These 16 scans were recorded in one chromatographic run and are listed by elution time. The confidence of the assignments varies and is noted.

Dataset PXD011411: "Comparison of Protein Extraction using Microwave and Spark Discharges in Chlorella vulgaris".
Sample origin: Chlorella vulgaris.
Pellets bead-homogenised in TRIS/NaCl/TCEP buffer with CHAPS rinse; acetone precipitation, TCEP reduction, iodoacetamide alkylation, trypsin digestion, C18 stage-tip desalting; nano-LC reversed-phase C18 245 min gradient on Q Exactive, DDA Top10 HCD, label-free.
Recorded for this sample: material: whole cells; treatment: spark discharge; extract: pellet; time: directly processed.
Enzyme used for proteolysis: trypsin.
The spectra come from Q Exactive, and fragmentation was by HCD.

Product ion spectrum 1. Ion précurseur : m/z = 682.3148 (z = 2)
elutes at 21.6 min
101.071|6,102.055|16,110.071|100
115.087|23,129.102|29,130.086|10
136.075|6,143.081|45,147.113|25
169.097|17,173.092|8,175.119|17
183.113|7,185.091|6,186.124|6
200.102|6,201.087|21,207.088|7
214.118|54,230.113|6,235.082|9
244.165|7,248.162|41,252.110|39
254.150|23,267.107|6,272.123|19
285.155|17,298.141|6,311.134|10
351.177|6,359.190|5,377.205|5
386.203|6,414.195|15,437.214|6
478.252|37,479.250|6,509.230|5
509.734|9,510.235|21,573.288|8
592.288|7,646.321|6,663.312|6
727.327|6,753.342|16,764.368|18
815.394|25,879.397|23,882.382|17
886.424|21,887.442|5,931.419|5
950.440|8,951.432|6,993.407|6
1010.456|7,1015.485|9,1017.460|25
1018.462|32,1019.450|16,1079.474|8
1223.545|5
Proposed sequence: AAAAEADTAAQM[Oxidation]AR
P(correct): 98%
Chemical formula: C53H90N18O22S; Backbone bonds with an ion: 9 of 13
Interpreted peaks:
101.071  immonium Q
102.055  immonium E
115.087  a2
143.081  b2
175.119  y1
186.124  a3
214.118  b3
272.123  internal AAE
285.155  b4
386.203  a5
414.195  b5
592.288  y5
663.312  y6
764.368  y7
879.397  y8
950.440  y9
1015.485  y10-CH4SO
1079.474  y10

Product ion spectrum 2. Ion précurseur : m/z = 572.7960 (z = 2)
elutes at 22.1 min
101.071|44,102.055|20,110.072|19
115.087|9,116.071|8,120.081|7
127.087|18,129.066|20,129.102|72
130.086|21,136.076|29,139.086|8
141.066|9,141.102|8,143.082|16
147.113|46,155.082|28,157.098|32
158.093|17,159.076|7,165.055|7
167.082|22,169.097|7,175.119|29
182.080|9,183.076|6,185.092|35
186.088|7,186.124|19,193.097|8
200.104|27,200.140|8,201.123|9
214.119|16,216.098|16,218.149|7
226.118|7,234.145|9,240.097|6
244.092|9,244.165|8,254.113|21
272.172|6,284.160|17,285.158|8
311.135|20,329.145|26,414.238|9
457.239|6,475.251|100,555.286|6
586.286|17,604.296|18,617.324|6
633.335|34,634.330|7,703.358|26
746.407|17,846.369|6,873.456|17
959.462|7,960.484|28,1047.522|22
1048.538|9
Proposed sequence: none found

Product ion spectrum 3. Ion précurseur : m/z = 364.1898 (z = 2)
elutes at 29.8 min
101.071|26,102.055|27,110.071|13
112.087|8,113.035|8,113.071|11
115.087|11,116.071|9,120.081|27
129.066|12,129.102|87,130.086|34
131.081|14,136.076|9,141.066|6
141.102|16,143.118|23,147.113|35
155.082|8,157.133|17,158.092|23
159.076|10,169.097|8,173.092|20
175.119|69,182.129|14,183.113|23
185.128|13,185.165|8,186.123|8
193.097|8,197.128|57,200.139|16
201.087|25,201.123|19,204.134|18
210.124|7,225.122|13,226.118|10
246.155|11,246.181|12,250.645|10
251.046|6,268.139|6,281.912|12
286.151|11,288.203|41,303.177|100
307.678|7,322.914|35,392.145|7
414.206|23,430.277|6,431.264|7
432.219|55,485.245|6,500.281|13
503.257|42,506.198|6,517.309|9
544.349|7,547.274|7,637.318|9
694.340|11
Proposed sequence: [Gln->pyro-Glu]-QLAADAR
P(correct): 50%
Interpreted peaks:
101.071  immonium Q
112.087  immonium R-NH3
158.092  y1-NH3
175.119  y1
197.128  a2
225.122  b2
246.155  y2
414.206  y4-H2O
432.219  y4
485.245  y5-H2O
503.257  y5

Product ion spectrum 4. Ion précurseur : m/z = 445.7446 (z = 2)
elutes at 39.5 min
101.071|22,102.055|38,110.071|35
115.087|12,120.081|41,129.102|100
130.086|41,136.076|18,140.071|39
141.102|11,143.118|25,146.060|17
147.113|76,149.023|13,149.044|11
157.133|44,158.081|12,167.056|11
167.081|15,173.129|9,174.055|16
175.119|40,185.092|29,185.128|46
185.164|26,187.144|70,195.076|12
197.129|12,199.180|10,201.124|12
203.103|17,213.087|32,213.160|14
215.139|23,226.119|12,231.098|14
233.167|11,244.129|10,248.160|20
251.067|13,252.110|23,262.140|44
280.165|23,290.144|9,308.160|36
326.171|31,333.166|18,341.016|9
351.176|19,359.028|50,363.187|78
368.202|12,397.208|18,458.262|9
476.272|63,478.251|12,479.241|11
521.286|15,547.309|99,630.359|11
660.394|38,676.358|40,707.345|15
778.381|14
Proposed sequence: ETLALTDK
P(correct): 99%
Chemical formula: C38H67N9O15; Backbone bonds with an ion: 6 of 7
Interpreted peaks:
102.055  a1
129.102  y1-H2O
130.086  y1-NH3
147.113  y1
203.103  a2
213.087  b2-H2O
231.098  b2
244.129  y2-H2O
262.140  y2
326.171  b3-H2O
363.187  y3
397.208  b4-H2O
458.262  y4-H2O
476.272  y4
547.309  y5
660.394  y6

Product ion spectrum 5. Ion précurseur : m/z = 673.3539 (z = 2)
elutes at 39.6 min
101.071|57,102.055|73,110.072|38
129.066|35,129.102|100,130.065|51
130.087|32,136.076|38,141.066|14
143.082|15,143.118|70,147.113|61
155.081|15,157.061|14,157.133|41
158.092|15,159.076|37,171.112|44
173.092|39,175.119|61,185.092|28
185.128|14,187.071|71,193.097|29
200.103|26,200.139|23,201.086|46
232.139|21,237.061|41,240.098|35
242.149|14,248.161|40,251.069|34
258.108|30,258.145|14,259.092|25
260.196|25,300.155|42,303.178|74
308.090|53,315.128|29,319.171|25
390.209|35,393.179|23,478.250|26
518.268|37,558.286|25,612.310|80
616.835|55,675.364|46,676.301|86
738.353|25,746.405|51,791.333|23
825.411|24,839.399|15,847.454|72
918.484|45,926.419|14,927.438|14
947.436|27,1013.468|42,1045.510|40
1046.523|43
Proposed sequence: LGEQATATQGELK
P(correct): 95%
Chemical formula: C56H96N16O22; Backbone bonds with an ion: 8 of 12
Interpreted peaks:
101.071  immonium Q
102.055  immonium E
129.102  y1-H2O
130.087  y1-NH3
143.118  a2
147.113  y1
171.112  b2
260.196  y2
300.155  b3
315.128  internal GEQ
675.364  y6
746.405  y7
847.454  y8
918.484  y9

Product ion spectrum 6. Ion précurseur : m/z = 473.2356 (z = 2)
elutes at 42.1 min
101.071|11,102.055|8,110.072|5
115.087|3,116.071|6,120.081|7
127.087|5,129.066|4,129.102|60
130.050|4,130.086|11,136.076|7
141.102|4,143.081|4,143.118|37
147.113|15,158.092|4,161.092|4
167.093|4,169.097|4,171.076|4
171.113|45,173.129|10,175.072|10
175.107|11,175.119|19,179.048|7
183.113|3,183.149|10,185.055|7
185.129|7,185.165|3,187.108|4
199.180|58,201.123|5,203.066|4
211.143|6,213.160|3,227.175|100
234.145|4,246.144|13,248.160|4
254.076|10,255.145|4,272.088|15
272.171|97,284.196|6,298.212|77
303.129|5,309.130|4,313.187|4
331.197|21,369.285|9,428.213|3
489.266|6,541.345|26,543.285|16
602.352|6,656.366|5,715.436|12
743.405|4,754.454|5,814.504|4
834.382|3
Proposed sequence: DSSLGVDPR
P(correct): 85%
Chemical formula: C38H64N12O16; Backbone bonds with an ion: 5 of 8
Interpreted peaks:
158.092  y1-NH3
175.072  a2
175.119  y1
185.055  b2-H2O
203.066  b2
255.145  y2-NH3
272.088  b3-H2O
272.171  y2
543.285  y5
656.366  y6
743.405  y7
Likely also present: KVIISAPSK, 2+, precursor 471.80. Ions: y1 147.113, y2 234.145, y3 331.197, y5 489.266, y6 602.352, y7 715.436, y8 814.504

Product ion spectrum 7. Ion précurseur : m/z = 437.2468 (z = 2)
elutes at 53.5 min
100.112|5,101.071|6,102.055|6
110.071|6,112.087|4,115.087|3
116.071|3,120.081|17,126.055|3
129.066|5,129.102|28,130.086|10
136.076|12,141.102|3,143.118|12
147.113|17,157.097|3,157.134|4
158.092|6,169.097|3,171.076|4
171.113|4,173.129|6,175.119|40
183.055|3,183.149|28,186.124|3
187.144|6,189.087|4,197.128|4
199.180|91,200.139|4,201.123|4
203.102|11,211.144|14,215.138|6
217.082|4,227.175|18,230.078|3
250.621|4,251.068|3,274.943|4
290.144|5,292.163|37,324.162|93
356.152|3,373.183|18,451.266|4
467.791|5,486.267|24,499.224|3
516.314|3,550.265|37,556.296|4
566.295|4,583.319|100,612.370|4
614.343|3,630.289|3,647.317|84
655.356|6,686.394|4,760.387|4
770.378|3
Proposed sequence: LLPLM[Oxidation]DR
P(correct): 80%
Interpreted peaks:
112.087  immonium R-NH3
158.092  y1-NH3
175.119  y1
183.149  internal LP-CO
199.180  a2
211.144  internal LP
227.175  b2
290.144  y2
292.163  y5-CH4SO(2+)
324.162  y5(2+)
373.183  y3-CH4SO
486.267  y4-CH4SO
550.265  y4
583.319  y5-CH4SO
630.289  y5-NH3
647.317  y5

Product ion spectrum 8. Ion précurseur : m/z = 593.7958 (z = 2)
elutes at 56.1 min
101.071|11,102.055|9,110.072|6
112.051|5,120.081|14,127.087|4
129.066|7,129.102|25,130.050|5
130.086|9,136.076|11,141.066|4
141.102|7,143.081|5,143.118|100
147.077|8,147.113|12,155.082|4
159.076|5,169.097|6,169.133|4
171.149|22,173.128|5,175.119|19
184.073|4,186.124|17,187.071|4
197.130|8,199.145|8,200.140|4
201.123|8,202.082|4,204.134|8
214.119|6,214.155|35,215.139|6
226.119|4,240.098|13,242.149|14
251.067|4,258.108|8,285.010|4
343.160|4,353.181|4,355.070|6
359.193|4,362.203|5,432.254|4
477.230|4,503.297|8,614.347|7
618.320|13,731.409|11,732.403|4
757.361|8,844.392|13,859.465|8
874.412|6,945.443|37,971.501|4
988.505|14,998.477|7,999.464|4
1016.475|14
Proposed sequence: unknown

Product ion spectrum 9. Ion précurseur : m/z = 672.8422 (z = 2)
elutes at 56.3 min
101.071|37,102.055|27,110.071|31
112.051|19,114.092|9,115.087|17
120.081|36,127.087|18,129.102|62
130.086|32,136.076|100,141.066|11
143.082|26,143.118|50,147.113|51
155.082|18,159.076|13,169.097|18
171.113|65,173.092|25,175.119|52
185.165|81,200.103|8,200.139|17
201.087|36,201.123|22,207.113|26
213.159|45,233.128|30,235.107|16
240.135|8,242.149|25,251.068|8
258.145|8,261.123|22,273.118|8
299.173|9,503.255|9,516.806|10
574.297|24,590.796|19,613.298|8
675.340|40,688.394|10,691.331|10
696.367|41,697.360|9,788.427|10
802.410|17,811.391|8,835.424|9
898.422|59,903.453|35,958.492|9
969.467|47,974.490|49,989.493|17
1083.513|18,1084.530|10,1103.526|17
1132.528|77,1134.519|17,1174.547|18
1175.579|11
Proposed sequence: LVYASDGTYVTR
P(correct): 95%
Chemical formula: C60H93N15O20; Backbone bonds with an ion: 6 of 11
Interpreted peaks:
136.076  immonium Y
175.119  y1
185.165  a2
213.159  b2
696.367  y6
811.391  y7
898.422  y8
969.467  y9
1132.528  y10

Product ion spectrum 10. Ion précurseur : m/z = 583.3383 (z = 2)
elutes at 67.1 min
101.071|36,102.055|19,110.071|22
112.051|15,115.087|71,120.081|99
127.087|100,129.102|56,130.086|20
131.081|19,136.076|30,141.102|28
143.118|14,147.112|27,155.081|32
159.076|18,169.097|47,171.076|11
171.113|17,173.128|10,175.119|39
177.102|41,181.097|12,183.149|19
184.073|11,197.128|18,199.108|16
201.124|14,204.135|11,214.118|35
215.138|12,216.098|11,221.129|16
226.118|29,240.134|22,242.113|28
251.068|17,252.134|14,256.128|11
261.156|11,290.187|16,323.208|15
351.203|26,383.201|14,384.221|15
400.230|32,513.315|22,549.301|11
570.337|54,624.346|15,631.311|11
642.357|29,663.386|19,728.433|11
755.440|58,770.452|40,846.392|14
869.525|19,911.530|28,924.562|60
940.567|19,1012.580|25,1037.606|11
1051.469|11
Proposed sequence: QPGLKDALPAR
P(correct): 65%
Interpreted peaks:
101.071  a1
175.119  y1
226.118  b2
624.346  y6-H2O
642.357  y6
770.452  y7
940.567  y9
1037.606  y10
Likely also present: GPTGVLEIPQR, 2+, precursor 583.83. Ions: b2 155.081, b3 256.128, y3 400.230, y4 513.315, y6 755.440, y8 911.530, y9 1012.580

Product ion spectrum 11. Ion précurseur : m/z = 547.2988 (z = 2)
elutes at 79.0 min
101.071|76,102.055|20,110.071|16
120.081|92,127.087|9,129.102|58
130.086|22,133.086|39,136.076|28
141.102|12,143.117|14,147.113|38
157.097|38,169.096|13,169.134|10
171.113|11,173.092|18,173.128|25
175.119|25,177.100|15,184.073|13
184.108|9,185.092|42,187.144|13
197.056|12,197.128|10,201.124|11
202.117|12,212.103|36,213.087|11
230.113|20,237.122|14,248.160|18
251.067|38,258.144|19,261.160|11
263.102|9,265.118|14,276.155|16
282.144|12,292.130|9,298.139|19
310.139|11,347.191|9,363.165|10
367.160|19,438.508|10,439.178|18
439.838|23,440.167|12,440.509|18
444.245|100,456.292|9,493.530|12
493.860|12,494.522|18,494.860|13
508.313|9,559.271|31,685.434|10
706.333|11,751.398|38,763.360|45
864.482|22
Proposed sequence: unassigned

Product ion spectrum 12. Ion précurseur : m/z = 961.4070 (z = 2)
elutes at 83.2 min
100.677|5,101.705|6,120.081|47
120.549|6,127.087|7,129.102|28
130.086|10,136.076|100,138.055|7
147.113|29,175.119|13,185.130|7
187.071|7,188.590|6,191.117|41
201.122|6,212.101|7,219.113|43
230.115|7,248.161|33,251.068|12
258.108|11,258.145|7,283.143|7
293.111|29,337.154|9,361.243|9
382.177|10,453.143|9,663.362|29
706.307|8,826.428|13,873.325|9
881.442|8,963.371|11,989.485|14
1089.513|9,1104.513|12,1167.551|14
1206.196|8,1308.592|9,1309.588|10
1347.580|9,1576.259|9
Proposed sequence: AFYEC[Carbamidomethyl]M[Oxidation]DYYSNTLTK
P(correct): 98%
Chemical formula: C85H120N18O29S2; Backbone bonds with an ion: 10 of 14
Interpreted peaks:
120.081  immonium F
129.102  y1-H2O
130.086  y1-NH3
136.076  immonium Y
147.113  y1
191.117  a2
219.113  b2
248.161  y2
293.111  internal YE
361.243  y3
382.177  b3
453.143  internal YEC[Carbamidomethyl]
663.362  y6
706.307  y11(2+)
826.428  y7
989.485  y8
1104.513  y9
1347.580  y11-CH4SO

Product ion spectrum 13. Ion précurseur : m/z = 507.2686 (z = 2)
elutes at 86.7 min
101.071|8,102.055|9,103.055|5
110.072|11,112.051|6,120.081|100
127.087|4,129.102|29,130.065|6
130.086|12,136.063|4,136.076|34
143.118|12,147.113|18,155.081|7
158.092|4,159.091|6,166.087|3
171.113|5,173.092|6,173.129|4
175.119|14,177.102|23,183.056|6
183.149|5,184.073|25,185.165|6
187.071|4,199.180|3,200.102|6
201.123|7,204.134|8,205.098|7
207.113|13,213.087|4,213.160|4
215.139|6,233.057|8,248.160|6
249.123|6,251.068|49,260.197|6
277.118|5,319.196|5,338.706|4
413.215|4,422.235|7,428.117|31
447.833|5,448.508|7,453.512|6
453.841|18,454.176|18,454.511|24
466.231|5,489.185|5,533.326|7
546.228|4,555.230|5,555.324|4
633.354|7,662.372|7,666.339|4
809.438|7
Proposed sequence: GFFETLATK
P(correct): 90%
Chemical formula: C48H72N10O14; Backbone bonds with an ion: 6 of 8
Interpreted peaks:
102.055  immonium E
120.081  immonium F
129.102  y1-H2O
130.086  y1-NH3
147.113  y1
177.102  a2
205.098  b2
248.160  y2
319.196  y3
533.326  y5
662.372  y6
809.438  y7

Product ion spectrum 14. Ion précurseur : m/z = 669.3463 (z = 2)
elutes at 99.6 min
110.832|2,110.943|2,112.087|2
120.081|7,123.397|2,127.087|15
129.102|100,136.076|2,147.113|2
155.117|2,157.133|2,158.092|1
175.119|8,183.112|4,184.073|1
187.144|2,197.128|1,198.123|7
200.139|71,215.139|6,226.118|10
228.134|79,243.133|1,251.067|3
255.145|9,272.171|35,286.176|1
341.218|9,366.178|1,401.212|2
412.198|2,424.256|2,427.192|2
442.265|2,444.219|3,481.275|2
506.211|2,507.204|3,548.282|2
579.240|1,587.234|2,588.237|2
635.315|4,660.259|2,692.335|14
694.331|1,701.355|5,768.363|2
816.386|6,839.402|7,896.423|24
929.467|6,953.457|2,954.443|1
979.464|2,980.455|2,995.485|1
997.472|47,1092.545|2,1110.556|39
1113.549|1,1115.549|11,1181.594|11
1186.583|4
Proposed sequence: FEEKYAAGVAPR
P(correct): 55%
Interpreted peaks:
112.087  immonium R-NH3
120.081  immonium F
136.076  immonium Y
158.092  y1-NH3
175.119  y1
255.145  y2-NH3
272.171  y2
768.363  b6
839.402  b7
896.423  b8
995.485  b9

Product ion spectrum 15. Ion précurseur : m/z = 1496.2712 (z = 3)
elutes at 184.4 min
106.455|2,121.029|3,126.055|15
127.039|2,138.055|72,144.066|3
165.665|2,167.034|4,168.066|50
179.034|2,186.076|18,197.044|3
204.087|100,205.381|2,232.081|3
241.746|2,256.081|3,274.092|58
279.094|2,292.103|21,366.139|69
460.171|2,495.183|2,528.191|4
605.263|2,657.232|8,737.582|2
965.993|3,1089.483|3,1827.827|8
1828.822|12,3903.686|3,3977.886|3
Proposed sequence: none found

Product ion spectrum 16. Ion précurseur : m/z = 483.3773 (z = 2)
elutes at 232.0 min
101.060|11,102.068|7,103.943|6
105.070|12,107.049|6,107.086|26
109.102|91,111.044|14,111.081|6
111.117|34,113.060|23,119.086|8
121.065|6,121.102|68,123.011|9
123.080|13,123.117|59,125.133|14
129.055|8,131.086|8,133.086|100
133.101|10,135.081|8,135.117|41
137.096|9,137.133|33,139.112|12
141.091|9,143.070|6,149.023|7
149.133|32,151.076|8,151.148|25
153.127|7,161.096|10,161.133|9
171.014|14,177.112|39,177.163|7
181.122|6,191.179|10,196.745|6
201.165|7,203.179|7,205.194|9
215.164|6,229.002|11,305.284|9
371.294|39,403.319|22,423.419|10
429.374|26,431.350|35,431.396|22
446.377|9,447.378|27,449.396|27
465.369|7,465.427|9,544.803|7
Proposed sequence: no confident match